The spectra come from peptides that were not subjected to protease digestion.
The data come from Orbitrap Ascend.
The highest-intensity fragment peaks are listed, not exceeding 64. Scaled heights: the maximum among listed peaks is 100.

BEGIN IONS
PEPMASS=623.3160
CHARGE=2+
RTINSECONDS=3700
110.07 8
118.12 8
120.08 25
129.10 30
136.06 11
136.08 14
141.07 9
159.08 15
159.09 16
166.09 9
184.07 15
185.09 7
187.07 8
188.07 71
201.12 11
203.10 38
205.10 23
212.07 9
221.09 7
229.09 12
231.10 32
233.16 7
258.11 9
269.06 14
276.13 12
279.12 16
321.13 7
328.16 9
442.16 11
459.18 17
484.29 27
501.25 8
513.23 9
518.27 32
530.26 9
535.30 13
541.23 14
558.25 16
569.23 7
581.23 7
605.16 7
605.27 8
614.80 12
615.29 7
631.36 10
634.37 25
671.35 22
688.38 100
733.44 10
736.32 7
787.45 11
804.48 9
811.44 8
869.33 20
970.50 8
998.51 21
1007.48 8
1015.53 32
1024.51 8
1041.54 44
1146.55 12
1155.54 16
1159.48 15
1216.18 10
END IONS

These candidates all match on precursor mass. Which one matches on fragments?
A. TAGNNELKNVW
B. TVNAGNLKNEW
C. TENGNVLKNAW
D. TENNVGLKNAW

D, TENNVGLKNAW. Matching the b and y ions to the spectrum gives 2 for A, 3 for B, 8 for C and 12 for D.

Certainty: 99%
Peaks accounted for:
205.10 y1
276.13 y2
518.27 y4
631.36 y5
688.38 y6
787.45 y7
1015.53 y9
231.10 b2
459.18 b4
558.25 b5
970.50 b9
1041.54 b10
501.25 y4-NH3
671.35 y6-NH3
998.51 y9-NH3
442.16 b4-NH3
541.23 b5-NH3
1024.51 b10-NH3
203.10 a2
530.26 a5
614.80 prec-NH3++
229.09 internal-NN
328.16 internal-NNV
159.09 immonium W